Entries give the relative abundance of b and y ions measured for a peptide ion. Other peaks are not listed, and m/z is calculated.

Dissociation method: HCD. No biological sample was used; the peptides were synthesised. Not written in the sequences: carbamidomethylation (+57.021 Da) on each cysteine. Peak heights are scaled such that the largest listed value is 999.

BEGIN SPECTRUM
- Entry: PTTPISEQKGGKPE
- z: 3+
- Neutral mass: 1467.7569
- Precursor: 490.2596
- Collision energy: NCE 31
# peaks
- 1169.616 [50] <y11>
- 1072.563 [30] <y10>
- 959.479 [160] <y9>
- 872.447 [30] <y8>
- 743.405 [40] <y7>
- 726.367 [40] <b7>
- 686.359 [170] <y13++>
- 635.836 [480] <y12++>
- 615.346 [90] <y6>
- 612.833 [20] <b12++>
- 597.324 [40] <b6>
- 585.312 [999] <y11++>
- 536.785 [90] <y10++>
- 510.292 [20] <b5>
- 487.251 [180] <y5>
- 480.243 [100] <y9++>
- 436.727 [10] <y8++>
- 373.208 [10] <y3>
- 372.206 [40] <y7++>
- 308.177 [40] <y6++>
- 300.155 [60] <b3>
- 245.113 [509] <y2>
- 199.108 [200] <b2>
- 148.060 [20] <y1>
END SPECTRUM

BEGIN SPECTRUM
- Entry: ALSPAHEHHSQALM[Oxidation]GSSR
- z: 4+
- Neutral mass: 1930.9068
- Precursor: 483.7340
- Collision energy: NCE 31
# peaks
- 952.452 [210] <y9>
- 830.884 [90] <y15++>
- 782.358 [180] <y14++>
- 746.839 [200] <y13++>
- 737.361 [150] <y7>
- 678.310 [80] <y12++>
- 633.802 [480] <b12++>
- 613.788 [170] <y11++>
- 598.284 [450] <b11++>
- 583.269 [619] <y16+++>
- 554.258 [500] <y15+++>
- 553.240 [609] <y5>
- 545.259 [150] <y10++>
- 498.229 [340] <y13+++>
- 406.204 [999] <y4>
- 349.183 [150] <y3>
- 277.124 [90] <y5++>
- 272.160 [100] <b3>
- 262.151 [150] <y2>
- 185.128 [480] <b2>
- 175.119 [190] <y1>
END SPECTRUM

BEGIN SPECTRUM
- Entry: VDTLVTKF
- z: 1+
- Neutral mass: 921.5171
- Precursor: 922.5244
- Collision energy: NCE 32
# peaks
- 708.429 [100] <y6>
- 629.350 [110] <b6>
- 528.303 [270] <b5>
- 494.297 [170] <y4>
- 429.234 [869] <b4>
- 395.229 [480] <y3>
- 316.150 [999] <b3>
- 294.181 [370] <y2>
- 215.103 [190] <b2>
END SPECTRUM